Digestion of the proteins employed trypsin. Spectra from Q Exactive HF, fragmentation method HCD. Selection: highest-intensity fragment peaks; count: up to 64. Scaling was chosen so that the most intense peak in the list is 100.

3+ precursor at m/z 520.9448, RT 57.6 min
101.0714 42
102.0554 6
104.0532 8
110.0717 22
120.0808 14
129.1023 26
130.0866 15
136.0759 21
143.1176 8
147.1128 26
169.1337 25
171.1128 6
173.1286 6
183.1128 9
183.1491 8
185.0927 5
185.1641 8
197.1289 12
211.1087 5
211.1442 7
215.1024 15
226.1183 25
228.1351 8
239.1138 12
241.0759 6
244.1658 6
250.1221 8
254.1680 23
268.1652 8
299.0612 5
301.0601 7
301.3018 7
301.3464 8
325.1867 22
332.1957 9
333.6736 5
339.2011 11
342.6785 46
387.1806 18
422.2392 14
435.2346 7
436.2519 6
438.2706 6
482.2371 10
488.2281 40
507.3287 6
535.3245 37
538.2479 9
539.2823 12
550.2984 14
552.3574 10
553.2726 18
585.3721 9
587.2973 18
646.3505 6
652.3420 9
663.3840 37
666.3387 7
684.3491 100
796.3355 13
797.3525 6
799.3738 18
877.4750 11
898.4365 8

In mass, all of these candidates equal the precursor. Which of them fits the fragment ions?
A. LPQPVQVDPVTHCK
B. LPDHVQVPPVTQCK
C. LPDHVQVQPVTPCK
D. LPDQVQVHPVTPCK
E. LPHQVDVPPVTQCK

Select A (LPQPVQVDPVTHCK). The b and y ions that match come to 15 for A, 3 for B, 3 for C, 3 for D and 3 for E.

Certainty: very high
Marked peaks: 101.07 [imm. Q], 110.07 [imm. H], 129.10 [y1-H2O], 130.09 [y1-NH3], 147.11 [y1], 169.13 [int PV-CO], 183.15 [a2], 197.13 [int PV], 211.14 [b2], 215.10 [int VD], 226.12 [int PQ], 228.14 [int VQ], 239.11 [int TH], 241.08 [int HC], 250.12 [y2], 325.19 [int QPV], 333.67 [y6-H2O++], 339.20 [b3], 342.68 [y6++], 387.18 [y3], 422.24 [int PQPV], 435.23 [int PVTH], 436.25 [b4], 488.23 [y4], 507.33 [a5], 535.32 [b5], 538.25 [int PVTHC], 539.28 [int PVQVD], 550.30 [int PQPVQ], 587.30 [y5], 646.35 [b6-NH3], 663.38 [b6], 666.34 [y6-H2O], 684.35 [y6], 799.37 [y7], 877.48 [b8], 898.44 [y8]